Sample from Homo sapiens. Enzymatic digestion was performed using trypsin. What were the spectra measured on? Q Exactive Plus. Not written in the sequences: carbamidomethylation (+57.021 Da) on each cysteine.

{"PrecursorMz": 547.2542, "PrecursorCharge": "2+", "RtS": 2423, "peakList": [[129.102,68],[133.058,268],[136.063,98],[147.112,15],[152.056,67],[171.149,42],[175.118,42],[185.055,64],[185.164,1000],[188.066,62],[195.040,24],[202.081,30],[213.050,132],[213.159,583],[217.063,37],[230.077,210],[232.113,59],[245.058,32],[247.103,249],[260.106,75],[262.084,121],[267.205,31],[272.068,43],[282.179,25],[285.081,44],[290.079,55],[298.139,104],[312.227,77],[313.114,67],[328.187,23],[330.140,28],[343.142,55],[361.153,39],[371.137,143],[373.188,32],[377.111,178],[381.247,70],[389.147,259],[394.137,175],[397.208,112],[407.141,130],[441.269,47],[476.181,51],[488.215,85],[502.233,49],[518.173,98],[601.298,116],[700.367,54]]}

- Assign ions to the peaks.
  185.164 a2, 213.159 b2, 230.077 y2-NH3, 232.113 int(CV-CO), 247.103 y2, 260.106 int(CV), 262.084 int(M[Oxidation]N), 272.068 int(EC-H2O), 290.079 int(EC), 312.227 b3, 328.187 int(VVE), 330.140 y3-CH4SO, 361.153 int(VM[Oxidation]N), 371.137 int(VEC-H2O), 377.111 y3-NH3, 389.147 int(VEC), 394.137 y3, 407.141 int(CVM[Oxidation]), 441.269 b4, 476.181 y4-NH3, 488.215 int(VVEC), 601.298 b5, 700.367 b6

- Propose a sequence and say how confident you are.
  LVVECVM[Oxidation]NN
Confidence: 0.99

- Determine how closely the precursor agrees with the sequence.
  The calculated m/z is 547.2545, so the error is -0.5 ppm.

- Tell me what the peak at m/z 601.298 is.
  You are looking at b5 at m/z 601.298, which corresponds to the first 5 residues (LVVEC), charge 1+.